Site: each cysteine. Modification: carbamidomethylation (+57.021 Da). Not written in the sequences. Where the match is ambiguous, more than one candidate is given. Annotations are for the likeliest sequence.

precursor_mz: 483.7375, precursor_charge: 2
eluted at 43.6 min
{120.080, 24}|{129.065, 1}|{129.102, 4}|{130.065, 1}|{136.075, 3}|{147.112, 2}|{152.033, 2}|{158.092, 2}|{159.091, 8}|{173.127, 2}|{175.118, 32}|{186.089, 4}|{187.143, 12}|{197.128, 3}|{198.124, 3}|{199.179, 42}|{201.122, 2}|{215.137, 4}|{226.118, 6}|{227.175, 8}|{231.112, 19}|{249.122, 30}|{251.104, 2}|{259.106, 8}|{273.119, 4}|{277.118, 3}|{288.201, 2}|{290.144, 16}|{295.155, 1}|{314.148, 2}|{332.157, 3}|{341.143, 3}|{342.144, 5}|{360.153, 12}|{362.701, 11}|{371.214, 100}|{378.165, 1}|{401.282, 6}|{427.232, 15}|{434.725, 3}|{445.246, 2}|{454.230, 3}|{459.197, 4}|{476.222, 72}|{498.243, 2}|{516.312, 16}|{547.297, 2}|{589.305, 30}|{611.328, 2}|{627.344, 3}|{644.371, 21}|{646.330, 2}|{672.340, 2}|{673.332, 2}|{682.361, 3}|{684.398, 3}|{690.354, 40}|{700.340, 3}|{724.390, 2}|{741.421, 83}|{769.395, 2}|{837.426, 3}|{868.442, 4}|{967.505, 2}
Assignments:
175.12: y1
290.14: y2
476.22: y3
589.31: y4
295.16: y4^2+
690.35: y5
837.43: y6
277.12: b2
378.17: b3
158.09: y1-NH3
273.12: y2-NH3
459.20: y3-NH3
672.34: y5-H2O
673.33: y5-NH3
259.11: b2-H2O
360.15: b3-H2O
249.12: a2
187.14: int. TL-CO
197.13: int. TL-H2O
215.14: int. TL
120.08: Imm-F
159.09: Imm-W
Interpretation: EFTLWDR (confidence 99%)
Error: -0.2 ppm
Bond coverage: 6 of 6
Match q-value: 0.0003
Protein: E1 ubiquitin-activating enzyme (uba-1, Q27481)
Location: 1012-1018
Species: Caenorhabditis elegans

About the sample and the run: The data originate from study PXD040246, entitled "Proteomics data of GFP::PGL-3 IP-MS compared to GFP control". The sample was prepared from Caenorhabditis elegans. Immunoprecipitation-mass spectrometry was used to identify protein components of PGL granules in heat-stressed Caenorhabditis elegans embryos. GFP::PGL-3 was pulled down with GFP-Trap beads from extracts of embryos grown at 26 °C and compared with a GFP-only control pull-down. Experimental condition: material: embryos; treatment: heat stress (26 °C); extract: GFP-Trap immunoprecipitation. Proteins were proteolysed with trypsin. Spectra were recorded on Orbitrap Exploris 480 using HCD fragmentation.